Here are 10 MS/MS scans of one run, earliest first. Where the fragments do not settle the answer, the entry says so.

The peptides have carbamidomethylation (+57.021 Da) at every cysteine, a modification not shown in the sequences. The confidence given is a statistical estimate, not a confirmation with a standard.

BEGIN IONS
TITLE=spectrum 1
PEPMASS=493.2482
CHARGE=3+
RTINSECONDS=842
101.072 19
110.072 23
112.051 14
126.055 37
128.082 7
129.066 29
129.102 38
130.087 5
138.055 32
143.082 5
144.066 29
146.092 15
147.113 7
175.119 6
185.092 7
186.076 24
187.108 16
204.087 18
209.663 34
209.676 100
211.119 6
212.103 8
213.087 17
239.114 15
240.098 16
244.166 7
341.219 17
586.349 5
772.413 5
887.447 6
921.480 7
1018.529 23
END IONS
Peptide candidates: no confident match

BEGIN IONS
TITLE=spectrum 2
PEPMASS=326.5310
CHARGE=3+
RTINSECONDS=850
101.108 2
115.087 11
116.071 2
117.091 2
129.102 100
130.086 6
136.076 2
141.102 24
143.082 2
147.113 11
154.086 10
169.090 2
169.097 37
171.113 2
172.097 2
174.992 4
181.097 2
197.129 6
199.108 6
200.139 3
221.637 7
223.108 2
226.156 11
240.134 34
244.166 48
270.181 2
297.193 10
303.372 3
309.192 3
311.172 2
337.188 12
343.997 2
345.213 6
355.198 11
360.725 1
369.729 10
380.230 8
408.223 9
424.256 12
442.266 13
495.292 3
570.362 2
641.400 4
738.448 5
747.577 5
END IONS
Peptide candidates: {"PAAPAKPTPK": 0.90}
Bonds covered: 8 of 9; Residues the ladder does not order: P1-A2
Fragment assignments: 129.102 y1-H2O | 244.166 y2 | 169.097 b2 | 240.134 b3 | 141.102 a2 | 442.266 y4 | 337.188 b4 | 424.256 y4-H2O | 147.113 y1 | 115.087 int(AA-CO) | 226.156 y2-H2O | 369.729 y7++ | 297.193 int(PAK) | 408.223 b5 | 380.230 a5 | 221.637 y4++ | 345.213 y3 | 199.108 int(PT) | 130.086 y1-NH3 | 738.448 y7 | 641.400 y6 | 309.192 a4 | 495.292 int(PAKPT) | 200.139 int(AK) | 181.097 int(PT-H2O) | 171.113 int(PT-CO) | 143.082 int(AA) | 570.362 y5 | 311.172 int(AAPA) | 101.108 imm(K) | 360.725 y7-H2O++

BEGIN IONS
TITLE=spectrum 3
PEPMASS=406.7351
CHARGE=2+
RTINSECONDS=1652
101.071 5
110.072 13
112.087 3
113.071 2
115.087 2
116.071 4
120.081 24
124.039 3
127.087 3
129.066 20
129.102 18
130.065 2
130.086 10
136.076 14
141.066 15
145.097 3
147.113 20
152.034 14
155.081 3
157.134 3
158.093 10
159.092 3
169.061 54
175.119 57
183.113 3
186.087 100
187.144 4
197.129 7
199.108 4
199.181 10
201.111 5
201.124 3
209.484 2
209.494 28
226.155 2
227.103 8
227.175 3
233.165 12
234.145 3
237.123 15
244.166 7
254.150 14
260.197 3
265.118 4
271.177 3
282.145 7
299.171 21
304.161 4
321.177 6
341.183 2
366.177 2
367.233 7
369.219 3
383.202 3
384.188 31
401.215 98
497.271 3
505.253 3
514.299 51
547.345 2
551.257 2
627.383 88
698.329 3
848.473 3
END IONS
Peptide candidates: {"GQLLPER": 0.90}
Bonds covered: 5 of 6; Residues the ladder does not order: G1-Q2
Fragment assignments: 186.087 b2 | 401.215 y3 | 627.383 y5 | 175.119 y1 | 169.061 b2-NH3 | 514.299 y4 | 384.188 y3-NH3 | 299.171 b3 | 158.093 a2 | 199.181 int(LL-CO) | 227.103 int(PE) | 282.145 b3-NH3 | 101.071 imm(Q) | 304.161 y2 | 199.108 int(PE-CO) | 112.087 imm(R-NH3) | 497.271 y4-NH3 | 369.219 y6-H2O++ | 383.202 y3-H2O | 271.177 a3 | 227.175 int(LL)

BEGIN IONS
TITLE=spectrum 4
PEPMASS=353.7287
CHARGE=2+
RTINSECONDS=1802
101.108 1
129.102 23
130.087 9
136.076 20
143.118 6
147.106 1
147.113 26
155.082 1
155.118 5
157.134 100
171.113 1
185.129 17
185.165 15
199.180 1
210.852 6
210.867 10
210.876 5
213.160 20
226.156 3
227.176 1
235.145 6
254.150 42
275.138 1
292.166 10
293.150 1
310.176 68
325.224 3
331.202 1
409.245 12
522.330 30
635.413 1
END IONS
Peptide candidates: unidentified

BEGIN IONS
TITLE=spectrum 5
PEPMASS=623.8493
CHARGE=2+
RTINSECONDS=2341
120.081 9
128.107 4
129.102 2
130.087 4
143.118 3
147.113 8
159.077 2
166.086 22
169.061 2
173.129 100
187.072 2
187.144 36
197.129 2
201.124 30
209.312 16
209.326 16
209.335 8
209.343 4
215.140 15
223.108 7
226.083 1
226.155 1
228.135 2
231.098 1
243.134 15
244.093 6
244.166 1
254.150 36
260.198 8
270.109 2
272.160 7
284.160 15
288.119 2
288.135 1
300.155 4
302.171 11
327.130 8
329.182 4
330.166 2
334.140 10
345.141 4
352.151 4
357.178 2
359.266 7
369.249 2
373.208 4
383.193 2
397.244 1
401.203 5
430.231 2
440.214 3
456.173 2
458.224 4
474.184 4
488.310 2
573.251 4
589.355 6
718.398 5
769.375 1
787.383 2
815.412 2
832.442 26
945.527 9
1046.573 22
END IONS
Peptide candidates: unassigned

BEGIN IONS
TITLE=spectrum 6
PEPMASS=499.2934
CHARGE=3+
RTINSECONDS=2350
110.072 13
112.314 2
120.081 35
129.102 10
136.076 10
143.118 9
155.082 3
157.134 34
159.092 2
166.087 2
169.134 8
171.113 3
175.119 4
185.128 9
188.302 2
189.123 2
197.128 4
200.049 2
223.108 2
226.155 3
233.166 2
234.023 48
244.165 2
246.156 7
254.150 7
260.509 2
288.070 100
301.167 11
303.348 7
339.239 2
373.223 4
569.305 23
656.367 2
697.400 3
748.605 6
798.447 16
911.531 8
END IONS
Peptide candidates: {"ALFGPVITKPPEAR": 0.99}
Bonds covered: 7 of 13; Residues the ladder does not order: A1-L2, F3-V6, P10-E12
Fragment assignments: 120.081 imm(F) | 157.134 a2 | 569.305 y5 | 798.447 y7 | 185.128 b2 | 911.531 y8 | 246.156 y2 | 254.150 int(GPV) | 175.119 y1 | 697.400 y6

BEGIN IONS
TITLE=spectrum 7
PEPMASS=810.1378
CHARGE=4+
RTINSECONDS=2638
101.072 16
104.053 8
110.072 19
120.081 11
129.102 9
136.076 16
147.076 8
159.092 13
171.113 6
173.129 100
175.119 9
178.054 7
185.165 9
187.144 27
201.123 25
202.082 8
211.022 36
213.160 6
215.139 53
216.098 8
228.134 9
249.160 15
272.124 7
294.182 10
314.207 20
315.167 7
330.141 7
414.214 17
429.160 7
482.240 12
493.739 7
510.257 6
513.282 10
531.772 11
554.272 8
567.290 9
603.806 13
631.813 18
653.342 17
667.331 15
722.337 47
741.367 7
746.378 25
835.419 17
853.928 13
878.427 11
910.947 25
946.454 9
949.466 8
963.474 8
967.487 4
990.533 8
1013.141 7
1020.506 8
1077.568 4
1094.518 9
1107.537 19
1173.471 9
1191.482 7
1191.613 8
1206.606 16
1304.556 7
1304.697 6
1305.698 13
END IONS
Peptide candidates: no confident match

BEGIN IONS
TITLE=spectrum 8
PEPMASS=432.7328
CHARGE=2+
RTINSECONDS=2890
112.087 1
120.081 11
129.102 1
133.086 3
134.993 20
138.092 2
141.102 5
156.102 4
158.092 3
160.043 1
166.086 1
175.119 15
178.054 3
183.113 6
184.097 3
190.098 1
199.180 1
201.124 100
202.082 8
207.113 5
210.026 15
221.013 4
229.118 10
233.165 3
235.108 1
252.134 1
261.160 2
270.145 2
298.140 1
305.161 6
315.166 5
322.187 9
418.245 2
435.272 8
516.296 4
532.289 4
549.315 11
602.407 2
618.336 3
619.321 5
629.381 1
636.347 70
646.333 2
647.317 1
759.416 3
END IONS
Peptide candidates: {"DLSNLFR": 0.95}
Bonds covered: 5 of 6; Residues the ladder does not order: D1-L2
Fragment assignments: 201.124 a2 | 636.347 y5 | 175.119 y1 | 120.081 imm(F) | 549.315 y4 | 229.118 b2 | 322.187 y2 | 202.082 int(SN) | 435.272 y3 | 305.161 y2-NH3 | 619.321 y5-NH3 | 315.166 int(LSN) | 532.289 y4-NH3 | 233.165 int(LF-CO) | 158.092 y1-NH3 | 618.336 y5-H2O | 418.245 y3-NH3 | 261.160 int(LF) | 298.140 b3-H2O | 112.087 imm(R-NH3)

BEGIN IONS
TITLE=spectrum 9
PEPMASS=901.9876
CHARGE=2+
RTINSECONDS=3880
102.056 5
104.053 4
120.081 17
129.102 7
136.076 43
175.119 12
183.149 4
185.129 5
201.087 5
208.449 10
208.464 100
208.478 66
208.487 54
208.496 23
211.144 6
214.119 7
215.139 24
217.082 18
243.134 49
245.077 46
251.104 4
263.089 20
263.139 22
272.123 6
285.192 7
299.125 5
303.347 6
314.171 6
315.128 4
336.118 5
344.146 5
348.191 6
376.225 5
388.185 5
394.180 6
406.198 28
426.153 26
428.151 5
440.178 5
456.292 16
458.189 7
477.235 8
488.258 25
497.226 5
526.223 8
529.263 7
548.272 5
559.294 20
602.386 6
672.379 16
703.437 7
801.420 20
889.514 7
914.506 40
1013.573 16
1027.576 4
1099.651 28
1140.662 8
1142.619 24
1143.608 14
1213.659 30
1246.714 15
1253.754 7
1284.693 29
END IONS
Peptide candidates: {"DEVGGVFPLWTTGLLAK": 0.95}
Bonds covered: 8 of 16; Residues the ladder does not order: D1-E2, P8-L9, T12-K17
Fragment assignments: 245.077 b2 | 1099.651 y10 | 217.082 a2 | 120.081 imm(F) | 1246.714 y11 | 889.514 y8 | 129.102 y1-H2O | 703.437 y7 | 458.189 b5 | 602.386 y6 | 102.056 imm(E) | 440.178 b5-H2O | 344.146 b3

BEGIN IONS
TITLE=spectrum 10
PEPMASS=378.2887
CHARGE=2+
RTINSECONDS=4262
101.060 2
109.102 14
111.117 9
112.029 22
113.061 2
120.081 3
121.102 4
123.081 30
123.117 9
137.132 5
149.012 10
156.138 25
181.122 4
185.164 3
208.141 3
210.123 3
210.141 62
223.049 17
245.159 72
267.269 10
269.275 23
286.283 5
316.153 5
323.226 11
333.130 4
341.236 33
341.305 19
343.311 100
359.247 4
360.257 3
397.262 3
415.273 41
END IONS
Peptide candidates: unassigned

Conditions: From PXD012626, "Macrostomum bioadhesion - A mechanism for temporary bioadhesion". Sample from Macrostomum lignano. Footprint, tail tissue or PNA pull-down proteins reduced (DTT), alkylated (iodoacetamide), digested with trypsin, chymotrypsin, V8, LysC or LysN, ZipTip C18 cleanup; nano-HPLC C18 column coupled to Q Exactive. Cleavage enzyme: trypsin. The mass spectrometer used was Q Exactive, with HCD as the fragmentation method.